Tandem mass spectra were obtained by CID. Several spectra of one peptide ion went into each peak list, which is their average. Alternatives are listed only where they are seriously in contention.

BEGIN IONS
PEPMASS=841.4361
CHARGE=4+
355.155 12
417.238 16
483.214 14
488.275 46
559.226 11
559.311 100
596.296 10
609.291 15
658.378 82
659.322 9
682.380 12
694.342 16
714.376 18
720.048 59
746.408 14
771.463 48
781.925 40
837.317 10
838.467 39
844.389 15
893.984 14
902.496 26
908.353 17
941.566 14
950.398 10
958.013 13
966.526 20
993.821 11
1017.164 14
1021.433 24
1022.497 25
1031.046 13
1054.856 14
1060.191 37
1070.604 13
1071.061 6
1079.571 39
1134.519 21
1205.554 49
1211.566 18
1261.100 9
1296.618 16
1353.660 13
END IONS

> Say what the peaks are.
int(PEQ)	355.155
y3	417.238
int(PEQQ)	483.214
y4	488.275
y5	559.311
int(PEQQL)	596.296
y6	658.378
y13^2	682.380
y21^3	720.048
y15^2	746.408
y7	771.463
y16^2	781.925
y17^2	838.467
b15^2	844.389
y18-NH3^2	893.984
y18^2	902.496
y9	941.566
y19-NH3^2	958.013
y19^2	966.526
y29^3	1022.497
y20^2	1031.046
y30^3	1060.191
y10	1070.604
y21-NH3^2	1071.061
y21^2	1079.571
b10	1134.519
b11	1205.554
b23^2	1211.566
b24^2	1261.100
b25^2	1296.618

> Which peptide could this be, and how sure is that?
AIISDFKDDEAPEQQLAAGHGVEVALVAALER - 99%